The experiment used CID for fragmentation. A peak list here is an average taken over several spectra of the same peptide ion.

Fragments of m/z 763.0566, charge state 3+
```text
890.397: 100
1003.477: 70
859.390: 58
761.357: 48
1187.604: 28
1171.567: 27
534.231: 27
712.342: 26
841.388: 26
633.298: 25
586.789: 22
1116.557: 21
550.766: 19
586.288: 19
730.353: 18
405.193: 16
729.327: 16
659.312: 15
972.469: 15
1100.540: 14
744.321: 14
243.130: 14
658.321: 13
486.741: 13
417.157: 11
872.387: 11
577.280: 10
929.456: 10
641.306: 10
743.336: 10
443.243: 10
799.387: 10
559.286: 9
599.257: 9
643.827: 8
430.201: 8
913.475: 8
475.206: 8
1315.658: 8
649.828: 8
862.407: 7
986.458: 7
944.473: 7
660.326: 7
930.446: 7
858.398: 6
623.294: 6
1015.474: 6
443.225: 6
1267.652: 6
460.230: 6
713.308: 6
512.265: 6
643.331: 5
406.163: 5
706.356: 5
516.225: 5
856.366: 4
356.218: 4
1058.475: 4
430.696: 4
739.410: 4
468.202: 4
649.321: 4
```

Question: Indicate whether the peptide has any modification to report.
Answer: Negative.

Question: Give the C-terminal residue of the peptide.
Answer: Residue: lysine (K).

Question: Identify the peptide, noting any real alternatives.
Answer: LESLSEAELQALLEQVEEEK
Confidence: 0.99

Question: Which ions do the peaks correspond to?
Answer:
| m/z | ion |
|---|---|
| 243.130 | b2 |
| 356.218 | LLE internal |
| 405.193 | y3 |
| 417.157 | SEAE internal |
| 443.243 | b4 |
| 512.265 | b5-H2O |
| 516.225 | y4-H2O |
| 534.231 | y4 |
| 633.298 | y5 |
| 641.306 | b6-H2O |
| 649.321 | y11-H2O++ |
| 658.321 | y11++ |
| 659.312 | b6 |
| 660.326 | b6 isotope |
| 706.356 | y12-NH3++ |
| 712.342 | b7-H2O |
| 730.353 | b7 |
| 743.336 | y6-H2O |
| 744.321 | y6-NH3 |
| 761.357 | y6 |
| 841.388 | b8-H2O |
| 859.390 | b8 |
| 872.387 | y7-H2O |
| 890.397 | y7 |
| 944.473 | a9 |
| 972.469 | b9 |
| 986.458 | y8-NH3 |
| 1003.477 | y8 |
| 1100.540 | b10 |
| 1116.557 | y9 |
| 1171.567 | b11 |
| 1187.604 | y10 |
| 1315.658 | y11 |

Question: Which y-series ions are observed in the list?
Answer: y3, y4, y5, y6, y7, y8, y9, y10 and y11.